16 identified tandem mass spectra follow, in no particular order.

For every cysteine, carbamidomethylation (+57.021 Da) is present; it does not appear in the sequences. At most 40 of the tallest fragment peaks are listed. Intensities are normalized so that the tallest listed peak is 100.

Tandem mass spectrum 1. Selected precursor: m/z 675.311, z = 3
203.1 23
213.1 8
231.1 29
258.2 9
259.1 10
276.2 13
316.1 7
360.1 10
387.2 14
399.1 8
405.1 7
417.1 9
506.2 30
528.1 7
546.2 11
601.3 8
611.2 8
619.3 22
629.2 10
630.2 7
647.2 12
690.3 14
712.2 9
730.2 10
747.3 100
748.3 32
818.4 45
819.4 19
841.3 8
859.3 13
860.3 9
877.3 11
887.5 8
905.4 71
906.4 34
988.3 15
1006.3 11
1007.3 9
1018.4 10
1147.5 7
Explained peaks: a(2) or y(3)(2+) at 203.1 | b(2)-18 at 213.1 | b(2) at 231.1 | y(2)-18 at 258.2 | y(2)-17 at 259.1 | y(2) at 276.2 | y(3)-18 at 387.2 | b(4)-18 at 399.1 | y(3) at 405.1 | b(4) at 417.1 | y(4) at 506.2 | b(5)-18 at 528.1 | b(5) at 546.2 | y(5)-18 at 601.3 | y(5) at 619.3 | b(6)-18 at 629.2 | b(6) at 647.2 | y(6) at 690.3 | b(7)-18 at 730.2 | y(7) at 747.3 | y(8) at 818.4 | y(8) 13C at 819.4 | b(8)-18 at 859.3 | b(8)-18 13C at 860.3 | b(8) at 877.3 | y(9)-18 at 887.5 | y(9) at 905.4 | y(9) 13C at 906.4 | b(9)-18 at 988.3 | b(9) at 1006.3 | y(10) at 1018.4 | y(11) at 1147.5
Call: TEADETTEEISAGALTEEK (confident, 99%)
PTMs: none; Organism: Trichodesmium erythraeum; Stretches of unproven order: T1-E2, A3-D4, T7-E8, E18-K19

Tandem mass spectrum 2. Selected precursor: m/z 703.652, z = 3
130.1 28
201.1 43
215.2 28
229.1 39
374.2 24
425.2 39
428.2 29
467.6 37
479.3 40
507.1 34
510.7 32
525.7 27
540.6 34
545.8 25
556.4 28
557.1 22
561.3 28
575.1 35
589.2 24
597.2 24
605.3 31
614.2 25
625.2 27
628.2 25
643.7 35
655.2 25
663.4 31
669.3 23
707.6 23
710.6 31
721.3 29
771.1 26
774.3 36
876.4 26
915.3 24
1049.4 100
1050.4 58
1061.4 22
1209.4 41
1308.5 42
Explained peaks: a(2) at 201.1 | b(2) at 229.1 | y(3) at 425.2 | b(4) at 428.2 | y(8)(2+) at 525.7 | y(13)(3+) at 561.3 | y(9)(2+) at 605.3 | b(11)(2+) at 643.7 | y(10)(2+) at 655.2 | y(5) at 663.4 | b(13)(2+) at 774.3 | y(8) at 1049.4 | y(8) 13C at 1050.4 | y(9) at 1209.4 | y(10) at 1308.5
Call: DLQANQMVCPECTHHIR (probable, 90%)
PTMs: only the fixed ones; Organism: Trichodesmium erythraeum; Stretches of unproven order: D1-L2, Q3-A4, N5-M7, P10-E11, H15-R17

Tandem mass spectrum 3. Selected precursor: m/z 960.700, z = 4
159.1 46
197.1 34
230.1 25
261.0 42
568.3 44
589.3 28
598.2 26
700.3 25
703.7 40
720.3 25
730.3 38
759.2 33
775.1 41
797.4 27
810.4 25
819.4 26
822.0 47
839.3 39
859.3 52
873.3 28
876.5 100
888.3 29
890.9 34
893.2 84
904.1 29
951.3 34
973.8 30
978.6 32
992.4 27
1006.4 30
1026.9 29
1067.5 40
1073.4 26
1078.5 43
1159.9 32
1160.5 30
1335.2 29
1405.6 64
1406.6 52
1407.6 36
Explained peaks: imm. W at 159.1 | b(2) at 261.0 | b(14)(2+) at 810.4 | b(15)(2+) at 859.3 | y(15)(2+) at 890.9 | b(8) at 951.3 | b(18)(2+) at 973.8 | y(18)(2+) at 1026.9 | y(9) at 1078.5 | y(21)(2+) at 1159.9 | y(12) at 1405.6 | y(12) 13C at 1406.6
Call: LM[Oxidation]DYGFHAPTVSWPVAGTIM[Oxidation]VEPTESESKDELDR (probable, 90%)
PTMs: oxidation on M2 and oxidation on M20; Organism: Trichodesmium erythraeum; Stretches of unproven order: L1-M2, D3-A8, P9-W13, G17-T18, M20-E22, P23-E25, S26-R34

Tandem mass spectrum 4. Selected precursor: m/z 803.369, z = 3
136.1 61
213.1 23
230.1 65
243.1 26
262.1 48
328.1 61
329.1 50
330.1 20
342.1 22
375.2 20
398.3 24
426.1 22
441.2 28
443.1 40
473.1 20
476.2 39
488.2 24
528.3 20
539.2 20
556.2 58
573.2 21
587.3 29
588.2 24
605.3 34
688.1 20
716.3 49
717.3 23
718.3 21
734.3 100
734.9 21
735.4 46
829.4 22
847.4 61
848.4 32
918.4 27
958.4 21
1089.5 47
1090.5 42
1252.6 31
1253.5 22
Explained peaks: imm. Y at 136.1 | b(2) at 230.1 | y(2) at 262.1 | y(3) at 375.2 | b(4)-17 at 426.1 | b(4) at 443.1 | y(4) at 476.2 | y(8)(2+) at 488.2 | a(5) at 528.3 | b(5)-17 at 539.2 | b(5) at 556.2 | y(5)-18 at 587.3 | y(5) at 605.3 | b(6) at 716.3 | y(6) at 734.3 | y(7) at 847.4 | y(7) 13C at 848.4 | y(8)-17 or b(16)-18(2+) at 958.4 | y(9) at 1089.5 | y(10) at 1252.6 | y(10) 13C at 1253.5
Call: NDVNLCPDDLYNQIEETIDK (confident, 99%)
PTMs: only the fixed ones; Organism: Trichodesmium erythraeum; Stretches of unproven order: N1-D2, V3-N4, P7-L10, D19-K20

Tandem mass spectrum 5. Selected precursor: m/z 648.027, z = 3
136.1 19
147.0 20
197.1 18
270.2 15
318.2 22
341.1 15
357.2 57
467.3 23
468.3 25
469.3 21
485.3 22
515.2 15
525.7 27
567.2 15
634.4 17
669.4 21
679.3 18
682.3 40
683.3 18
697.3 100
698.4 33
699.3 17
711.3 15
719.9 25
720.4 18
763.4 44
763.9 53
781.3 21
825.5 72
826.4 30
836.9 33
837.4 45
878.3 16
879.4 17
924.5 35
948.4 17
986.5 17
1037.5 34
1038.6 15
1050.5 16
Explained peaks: y(1) at 147.0 | b(3) at 270.2 | y(3) at 357.2 | y(4)-18 at 467.3 | y(4)-17 at 468.3 | y(4) at 485.3 | y(12)(2+) at 669.4 | y(6)-18 at 679.3 | y(6) at 697.3 | y(6) 13C at 698.4 | y(13)-17(2+) or y(13)-18(2+) at 711.3 | y(13)(2+) at 719.9 | y(14)(2+) at 763.9 | y(7) at 825.5 | y(7) 13C at 826.4 | y(15)(2+) at 837.4 | y(8) at 924.5 | y(9) at 1037.5 | y(9) 13C at 1038.6
Call: VGIFSTGNELVKPDQPLK (confident, 99%)
PTMs: none; Organism: Trichodesmium erythraeum; Stretches of unproven order: V1-I3, G7-E9, P13-D14, P16-L17

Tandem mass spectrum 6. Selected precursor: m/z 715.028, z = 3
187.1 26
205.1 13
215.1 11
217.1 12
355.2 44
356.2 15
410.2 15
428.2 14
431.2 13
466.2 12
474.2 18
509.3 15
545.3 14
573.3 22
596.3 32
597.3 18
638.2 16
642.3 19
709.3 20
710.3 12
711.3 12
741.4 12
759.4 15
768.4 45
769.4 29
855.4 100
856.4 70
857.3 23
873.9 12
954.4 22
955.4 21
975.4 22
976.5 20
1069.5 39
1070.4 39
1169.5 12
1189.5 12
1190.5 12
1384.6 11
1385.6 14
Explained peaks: y(3) at 355.2 | y(3) 13C at 356.2 | y(8)(2+) at 428.2 | y(4)-17 at 466.2 | b(5) at 474.2 | a(6) at 545.3 | b(6) at 573.3 | y(5) at 596.3 | y(12)(2+) or b(7)-18 at 642.3 | parent-18(3+) at 709.3 | y(6) at 711.3 | b(8)-18 at 741.4 | b(8) at 759.4 | y(7) at 768.4 | y(7) 13C at 769.4 | y(8) at 855.4 | y(8) 13C at 856.4 | y(9) at 954.4 | b(10) at 975.4 | y(10) at 1069.5 | b(12) at 1189.5 | y(13) at 1384.6
Call: VGIGM[Oxidation]VSVTDVDVSGDLQHAK (confident, 99%)
PTMs: oxidation on M5; Organism: Trichodesmium erythraeum; Stretches of unproven order: V1-M5, S7-V8, T9-D10, L17-Q18, H19-K21

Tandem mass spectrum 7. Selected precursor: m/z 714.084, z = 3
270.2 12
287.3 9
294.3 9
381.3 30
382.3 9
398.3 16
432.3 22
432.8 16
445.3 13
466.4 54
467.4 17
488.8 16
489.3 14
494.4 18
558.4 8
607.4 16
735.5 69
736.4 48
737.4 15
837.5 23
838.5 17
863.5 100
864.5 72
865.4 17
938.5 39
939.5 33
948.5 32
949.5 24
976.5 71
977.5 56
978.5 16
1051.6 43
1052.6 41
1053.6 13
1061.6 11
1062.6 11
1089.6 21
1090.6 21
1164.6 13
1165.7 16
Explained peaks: y(2) at 294.3 | y(3) at 381.3 | y(3) 13C at 382.3 | b(8)(2+) at 432.3 | b(4) at 466.4 | b(4) 13C at 467.4 | b(9)(2+) at 488.8 | y(4) at 494.4 | y(5) at 607.4 | b(7) at 735.5 | y(6) at 736.4 | y(6) 13C at 737.4 | y(7) at 837.5 | b(8) at 863.5 | y(8) at 938.5 | b(9) at 976.5 | b(9) 13C at 977.5 | y(9) at 1051.6 | b(10) at 1089.6 | y(10) at 1164.6
Call: RPVLPGDQLILTTELLSFK (confident, 99%)
PTMs: none; Organism: Trichodesmium erythraeum; Stretches of unproven order: R1-L4, P5-D7, F18-K19

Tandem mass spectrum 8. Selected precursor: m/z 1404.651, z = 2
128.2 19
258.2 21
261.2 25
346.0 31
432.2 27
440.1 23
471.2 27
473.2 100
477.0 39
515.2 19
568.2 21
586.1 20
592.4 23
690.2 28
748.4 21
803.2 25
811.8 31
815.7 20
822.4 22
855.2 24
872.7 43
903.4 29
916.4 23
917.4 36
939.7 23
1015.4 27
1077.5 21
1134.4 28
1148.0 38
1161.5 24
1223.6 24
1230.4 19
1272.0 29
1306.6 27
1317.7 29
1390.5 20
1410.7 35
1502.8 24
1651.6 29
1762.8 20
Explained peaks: b(3) at 346.0 | y(4) at 473.2 | b(4) at 477.0 | y(7) at 803.2 | y(8) at 916.4 | y(9) at 1015.4 | b(11) at 1306.6 | y(13) at 1317.7 | y(15) at 1502.8 | y(17) at 1762.8
Call: GCQMLEDDPIFNAGTGSVLQSDGQIR (probable, 90%)
PTMs: only the fixed ones; Organism: Trichodesmium erythraeum; Stretches of unproven order: G1-Q3, L5-P9, I10-F11, N12-A13, G14-S17, Q20-D22, G23-R26

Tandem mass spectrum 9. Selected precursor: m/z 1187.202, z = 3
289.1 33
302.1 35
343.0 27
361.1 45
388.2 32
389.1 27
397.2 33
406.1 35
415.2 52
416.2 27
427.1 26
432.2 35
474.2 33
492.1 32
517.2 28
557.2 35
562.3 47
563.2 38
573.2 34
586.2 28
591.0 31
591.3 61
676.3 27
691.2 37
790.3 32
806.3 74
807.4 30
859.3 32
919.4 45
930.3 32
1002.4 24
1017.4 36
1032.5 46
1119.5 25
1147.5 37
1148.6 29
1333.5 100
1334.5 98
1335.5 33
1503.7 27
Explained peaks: y(3) at 289.1 | b(3) at 302.1 | y(9)(2+) at 517.2 | y(5) at 562.3 | b(6)-18 at 573.2 | b(6) at 591.3 | y(6) at 691.2 | y(7) at 806.3 | y(7) 13C at 807.4 | y(8) at 919.4 | b(10) at 930.3 | y(19)-18(2+) at 1002.4 | y(9) at 1032.5 | y(10) at 1147.5 | y(10) 13C at 1148.6 | y(12) at 1333.5 | y(12) 13C at 1334.5 | y(14) at 1503.7
Call: VSDSAMPAGNYATDSAAVSCTGIGEDIIDECLAAK (probable, 90%)
PTMs: only the fixed ones; Organism: Trichodesmium erythraeum; Stretches of unproven order: V1-D3, S4-M6, P7-N10, Y11-T21, G22-I23, G24-E25, C31-L32, A33-K35

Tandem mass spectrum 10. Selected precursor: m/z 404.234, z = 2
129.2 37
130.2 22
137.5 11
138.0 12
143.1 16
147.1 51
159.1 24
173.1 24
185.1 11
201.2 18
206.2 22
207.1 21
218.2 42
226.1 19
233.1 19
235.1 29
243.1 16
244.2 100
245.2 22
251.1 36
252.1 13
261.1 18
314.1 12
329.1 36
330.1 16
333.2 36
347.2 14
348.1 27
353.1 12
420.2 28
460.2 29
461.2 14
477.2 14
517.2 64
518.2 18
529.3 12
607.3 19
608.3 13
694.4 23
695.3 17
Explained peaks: y(1) at 147.1 | a(2) at 173.1 | b(2) at 201.2 | y(2) at 218.2 | y(3)-18 at 329.1 | y(3) at 347.2 | b(3) at 348.1 | y(4) at 460.2 | y(5) at 607.3 | y(6) at 694.4
Call: LSFLEAK (confident, 99%)
PTMs: none; Organism: Trichodesmium erythraeum; Stretches of unproven order: none

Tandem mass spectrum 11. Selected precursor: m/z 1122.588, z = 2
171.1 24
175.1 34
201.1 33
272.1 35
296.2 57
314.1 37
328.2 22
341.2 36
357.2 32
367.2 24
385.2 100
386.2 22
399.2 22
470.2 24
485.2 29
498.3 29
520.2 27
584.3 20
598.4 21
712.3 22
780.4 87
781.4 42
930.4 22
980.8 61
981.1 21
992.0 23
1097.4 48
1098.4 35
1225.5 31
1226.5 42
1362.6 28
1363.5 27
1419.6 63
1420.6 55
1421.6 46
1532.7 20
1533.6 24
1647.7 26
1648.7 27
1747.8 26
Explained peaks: y(1) at 175.1 | b(2) at 201.1 | b(3)-18 at 296.2 | b(3) at 314.1 | a(4) at 357.2 | b(4)-18 at 367.2 | b(4) at 385.2 | b(4) 13C at 386.2 | a(5) at 470.2 | b(5) at 498.3 | y(4) at 520.2 | b(7) at 712.3 | y(6) at 780.4 | y(6) 13C at 781.4 | y(16)(2+) at 930.4 | y(9) at 1097.4 | y(9) 13C at 1098.4 | y(10) at 1225.5 | y(11) at 1362.6 | y(11) 13C at 1363.5 | y(12) at 1419.6 | y(12) 13C at 1420.6 | y(13) at 1532.7 | y(14) at 1647.7 | y(14) 13C at 1648.7
Call: LSLAIVDIGHQTTDFLMVDR (confident, 99%)
PTMs: none; Organism: Trichodesmium erythraeum; Stretches of unproven order: L1-S2, T12-D14, F15-L16, M17-D19

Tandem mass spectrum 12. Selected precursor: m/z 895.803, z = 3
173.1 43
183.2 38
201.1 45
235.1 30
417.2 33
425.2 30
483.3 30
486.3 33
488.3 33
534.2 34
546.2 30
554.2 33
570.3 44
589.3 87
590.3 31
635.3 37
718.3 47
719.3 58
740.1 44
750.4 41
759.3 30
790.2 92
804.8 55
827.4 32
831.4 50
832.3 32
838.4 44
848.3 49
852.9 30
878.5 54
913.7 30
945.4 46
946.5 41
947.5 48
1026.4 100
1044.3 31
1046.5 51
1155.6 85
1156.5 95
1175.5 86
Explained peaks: a(2) at 173.1 | b(2) at 201.1 | y(4) at 417.2 | y(5) at 488.3 | b(5)-17 at 546.2 | y(6) at 589.3 | y(6) 13C at 590.3 | y(7) at 718.3 | y(8) at 831.4 | y(8) 13C at 832.3 | y(9) at 945.4 | y(19)(2+) at 1026.4 | y(11) at 1155.6
Call: ISSM[Oxidation]QALGIHLSEFPINLETAQAAK (probable, 90%)
PTMs: oxidation on M4; Organism: Trichodesmium erythraeum; Stretches of unproven order: I1-S2, S3-A6, L7-F14, P15-I16, Q22-K25

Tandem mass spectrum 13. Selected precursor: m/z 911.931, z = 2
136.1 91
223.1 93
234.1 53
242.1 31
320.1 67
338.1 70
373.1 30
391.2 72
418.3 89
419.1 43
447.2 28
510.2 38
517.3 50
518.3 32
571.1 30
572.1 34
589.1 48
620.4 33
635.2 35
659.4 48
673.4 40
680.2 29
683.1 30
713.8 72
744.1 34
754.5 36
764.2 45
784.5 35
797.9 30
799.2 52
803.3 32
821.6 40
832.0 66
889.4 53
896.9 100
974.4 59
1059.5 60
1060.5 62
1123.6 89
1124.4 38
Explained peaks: imm. Y at 136.1 | a(2) at 223.1 | y(2) at 234.1 | b(3) at 338.1 | b(4)-18 at 391.2 | y(4) at 418.3 | y(5) at 517.3 | b(5) at 572.1 | y(7) at 659.4 | y(9) at 889.4 | y(11) at 1123.6 | y(11) 13C at 1124.4
Call: SYSAYQSM[Oxidation]TEAAVAISK (confident, 99%)
PTMs: oxidation on M8; Organism: Trichodesmium erythraeum; Stretches of unproven order: S1-S3, A4-Y5, S7-M8, T9-E10, A14-I15, S16-K17

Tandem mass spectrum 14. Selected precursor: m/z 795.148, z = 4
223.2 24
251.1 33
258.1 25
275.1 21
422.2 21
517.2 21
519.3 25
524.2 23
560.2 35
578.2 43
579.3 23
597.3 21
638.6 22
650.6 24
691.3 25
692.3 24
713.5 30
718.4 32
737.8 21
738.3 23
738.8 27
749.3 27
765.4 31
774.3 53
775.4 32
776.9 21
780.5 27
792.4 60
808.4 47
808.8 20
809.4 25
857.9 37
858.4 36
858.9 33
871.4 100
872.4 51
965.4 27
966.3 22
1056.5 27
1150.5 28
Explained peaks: a(2) at 223.2 | b(2) at 251.1 | y(2)-17 at 258.1 | y(2) at 275.1 | y(4) at 517.2 | b(5)-18 at 560.2 | b(5) at 578.2 | b(6) at 691.3 | y(6) at 774.3 | y(6) 13C at 775.4 | b(7) at 792.4 | y(14)(2+) at 808.4 | y(15)(2+) at 857.9 | y(7) at 871.4 | y(7) 13C at 872.4 | y(9) at 1056.5
Call: HLPETITIGCGGGGIVGMNEQGKPQELEQK (probable, 90%)
PTMs: only the fixed ones; Organism: Trichodesmium erythraeum; Stretches of unproven order: H1-L2, P3-T5, I8-I15, G17-Q21, G22-K23, Q25-E26, L27-E28, Q29-K30

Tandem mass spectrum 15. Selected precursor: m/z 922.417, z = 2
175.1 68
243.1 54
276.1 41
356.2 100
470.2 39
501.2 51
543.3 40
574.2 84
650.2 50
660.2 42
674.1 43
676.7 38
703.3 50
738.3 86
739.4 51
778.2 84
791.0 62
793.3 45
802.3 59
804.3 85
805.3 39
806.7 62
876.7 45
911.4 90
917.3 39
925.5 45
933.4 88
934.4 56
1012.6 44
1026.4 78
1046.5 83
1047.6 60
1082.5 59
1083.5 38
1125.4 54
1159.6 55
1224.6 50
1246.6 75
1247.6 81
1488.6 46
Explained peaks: y(1) at 175.1 | y(7) at 911.4 | b(9) at 933.4 | b(9) 13C at 934.4 | y(8) at 1026.4 | y(9) at 1125.4 | y(10) at 1224.6
Call: GQSAEM[Oxidation]VVDGFFQEQR (probable, 90%)
PTMs: oxidation on M6; Organism: Trichodesmium erythraeum; Stretches of unproven order: G1-M6, G10-Q15

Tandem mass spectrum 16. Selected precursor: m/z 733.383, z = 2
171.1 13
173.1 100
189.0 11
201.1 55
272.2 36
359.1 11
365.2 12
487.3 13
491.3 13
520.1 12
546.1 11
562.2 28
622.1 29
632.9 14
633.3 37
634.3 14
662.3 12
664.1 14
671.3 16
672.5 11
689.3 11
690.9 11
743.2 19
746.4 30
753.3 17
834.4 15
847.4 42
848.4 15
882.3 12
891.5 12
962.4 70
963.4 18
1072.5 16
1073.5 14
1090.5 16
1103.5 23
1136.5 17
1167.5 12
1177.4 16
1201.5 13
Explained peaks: a(2) at 173.1 | b(2) at 201.1 | y(3) or a(4) at 359.1 | y(4) at 487.3 | y(12)(2+) at 633.3 | y(7) at 834.4 | b(11)-17 at 1090.5 | y(11) at 1136.5
Call: TVEGGSTVTM[Oxidation]QLVK (probable, 90%)
PTMs: oxidation on M10; Organism: Trichodesmium erythraeum; Stretches of unproven order: T1-V2, G4-T7, V8-M10, Q11-K14

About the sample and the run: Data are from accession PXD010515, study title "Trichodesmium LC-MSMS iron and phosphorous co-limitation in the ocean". The sample was obtained from Trichodesmium erythraeum IMS101. Digestion was done with trypsin. Recorded on Orbitrap Fusion. Fragments were measured at unit resolution, so match them within 0.5 m/z.